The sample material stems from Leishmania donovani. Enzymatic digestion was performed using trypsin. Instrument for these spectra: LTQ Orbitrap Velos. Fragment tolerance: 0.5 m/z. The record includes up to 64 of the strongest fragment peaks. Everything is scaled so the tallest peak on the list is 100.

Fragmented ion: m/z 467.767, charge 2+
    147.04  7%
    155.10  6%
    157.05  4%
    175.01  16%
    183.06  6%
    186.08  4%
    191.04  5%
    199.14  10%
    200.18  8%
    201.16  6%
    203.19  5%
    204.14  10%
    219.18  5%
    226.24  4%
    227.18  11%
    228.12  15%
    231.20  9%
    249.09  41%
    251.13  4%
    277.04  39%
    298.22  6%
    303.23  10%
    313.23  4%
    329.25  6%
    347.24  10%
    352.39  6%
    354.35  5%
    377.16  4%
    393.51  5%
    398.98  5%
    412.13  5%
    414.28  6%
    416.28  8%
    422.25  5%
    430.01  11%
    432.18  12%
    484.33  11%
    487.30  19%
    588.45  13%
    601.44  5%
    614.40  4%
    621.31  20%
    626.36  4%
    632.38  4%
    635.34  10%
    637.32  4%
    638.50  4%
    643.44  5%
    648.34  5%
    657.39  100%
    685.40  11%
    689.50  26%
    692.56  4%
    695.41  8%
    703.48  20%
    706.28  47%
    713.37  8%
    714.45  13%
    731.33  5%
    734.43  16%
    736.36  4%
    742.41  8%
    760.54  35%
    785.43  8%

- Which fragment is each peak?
  b2-H2O	157.05
b2	175.01
y2	204.14
b3-H2O	228.12
y3	303.23
b4-H2O	329.25
b4	347.24
y4	416.28
y5	487.30
y6	588.45
b7-H2O	614.40
b7	632.38
y7	689.50
a8	703.48
b8-H2O	713.37
y8	760.54

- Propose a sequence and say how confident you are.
  SSATTAIVGK
Est. probability: 0.99